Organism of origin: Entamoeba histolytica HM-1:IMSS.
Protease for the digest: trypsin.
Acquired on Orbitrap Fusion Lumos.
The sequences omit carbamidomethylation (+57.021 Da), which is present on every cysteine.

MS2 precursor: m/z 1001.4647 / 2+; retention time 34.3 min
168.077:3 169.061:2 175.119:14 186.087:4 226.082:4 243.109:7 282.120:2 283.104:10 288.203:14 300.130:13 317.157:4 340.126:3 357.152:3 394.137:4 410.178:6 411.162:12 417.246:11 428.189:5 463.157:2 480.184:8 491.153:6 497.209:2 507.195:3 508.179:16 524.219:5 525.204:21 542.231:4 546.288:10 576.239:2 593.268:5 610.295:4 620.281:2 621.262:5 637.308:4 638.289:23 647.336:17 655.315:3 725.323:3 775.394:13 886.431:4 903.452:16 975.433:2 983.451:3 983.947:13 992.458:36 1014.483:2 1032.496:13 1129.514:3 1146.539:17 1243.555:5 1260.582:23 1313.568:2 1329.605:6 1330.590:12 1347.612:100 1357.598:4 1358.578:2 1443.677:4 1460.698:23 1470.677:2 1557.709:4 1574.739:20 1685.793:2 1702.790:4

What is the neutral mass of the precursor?
Subtract 1.00728 from the m/z and multiply the result by 2: 2000.915 Da.

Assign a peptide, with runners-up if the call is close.
1. QGNQNISNNEQQTEEIR, probability 0.99

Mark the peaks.
175.119 = y1, 288.203 = y2, 417.246 = y3, 546.288 = y4, 647.336 = y5, 775.394 = y6, 903.452 = y7, 1032.496 = y8, 1146.539 = y9, 1260.582 = y10, 1347.612 = y11, 1460.698 = y12, 1574.739 = y13, 1702.790 = y14, 186.087 = b2, 300.130 = b3, 428.189 = b4, 542.231 = b5, 655.315 = b6, 886.431 = y7-NH3, 1014.483 = y8-H2O, 1129.514 = y9-NH3, 1243.555 = y10-NH3, 1329.605 = y11-H2O, 1330.590 = y11-NH3, 1443.677 = y12-NH3, 1557.709 = y13-NH3, 168.077 = b2-H2O, 169.061 = b2-NH3, 282.120 = b3-H2O, 283.104 = b3-NH3, 410.178 = b4-H2O, 411.162 = b4-NH3, 524.219 = b5-H2O, 525.204 = b5-NH3, 637.308 = b6-H2O, 638.289 = b6-NH3, 725.323 = b7-NH3, 992.458 = precursor-H2O²⁺, 243.109 = int(NQ), 357.152 = int(NQN)

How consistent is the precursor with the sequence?
Against the calculated m/z of 1001.4647, the error is 0.0 ppm.

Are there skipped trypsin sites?
None present.

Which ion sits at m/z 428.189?
Peak m/z 428.189 -> b4: the first 4 residues (QGNQ), charge 1+.

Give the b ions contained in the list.
b2, b3, b4, b5 and b6.